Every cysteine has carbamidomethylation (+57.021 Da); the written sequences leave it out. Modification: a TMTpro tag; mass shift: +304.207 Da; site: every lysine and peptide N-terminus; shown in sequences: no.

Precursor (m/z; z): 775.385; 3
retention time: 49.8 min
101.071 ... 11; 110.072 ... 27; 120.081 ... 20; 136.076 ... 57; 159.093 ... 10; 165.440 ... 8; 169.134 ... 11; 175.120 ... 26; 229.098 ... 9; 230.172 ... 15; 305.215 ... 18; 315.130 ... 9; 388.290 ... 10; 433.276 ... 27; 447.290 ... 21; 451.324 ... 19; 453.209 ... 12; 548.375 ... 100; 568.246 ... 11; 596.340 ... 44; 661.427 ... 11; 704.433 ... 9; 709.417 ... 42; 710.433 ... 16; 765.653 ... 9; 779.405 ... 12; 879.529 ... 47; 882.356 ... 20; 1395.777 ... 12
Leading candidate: QYLLGLYDTAGQEDYDR
Estimated confidence: 99%
Modifications: only the fixed ones; Explained intensity: 50%; Bonds covered: 8 of 16; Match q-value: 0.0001; Protein match: Rho-related GTP-binding protein RhoQ (Rhoq, Q8R527); Position in protein: 56-72; Observed mass: 2323.133 Da
Ions assigned:
101.071 ... 11 immonium Q; 110.072 ... 27 n/a; 120.081 ... 20 n/a; 136.076 ... 57 immonium Y; 159.093 ... 10 n/a; 165.440 ... 8 n/a; 169.134 ... 11 n/a; 175.120 ... 26 y1; 229.098 ... 9 n/a; 230.172 ... 15 n/a; 305.215 ... 18 whole tag; 315.130 ... 9 internal GQE; 388.290 ... 10 n/a; 433.276 ... 27 b1; 447.290 ... 21 n/a; 451.324 ... 19 n/a; 453.209 ... 12 y3; 548.375 ... 100 n/a; 568.246 ... 11 y4; 596.340 ... 44 b2; 661.427 ... 11 n/a; 704.433 ... 9 n/a; 709.417 ... 42 b3; 710.433 ... 16 n/a; 765.653 ... 9 n/a; 779.405 ... 12 n/a; 879.529 ... 47 b5; 882.356 ... 20 y7; 1395.777 ... 12 n/a

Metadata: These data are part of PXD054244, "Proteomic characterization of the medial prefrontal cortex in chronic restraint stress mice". The sample was sourced from Mus musculus. The sample: material: medial prefrontal cortex. The protein sample was treated with trypsin for digestion. Instrument | Orbitrap Fusion Lumos.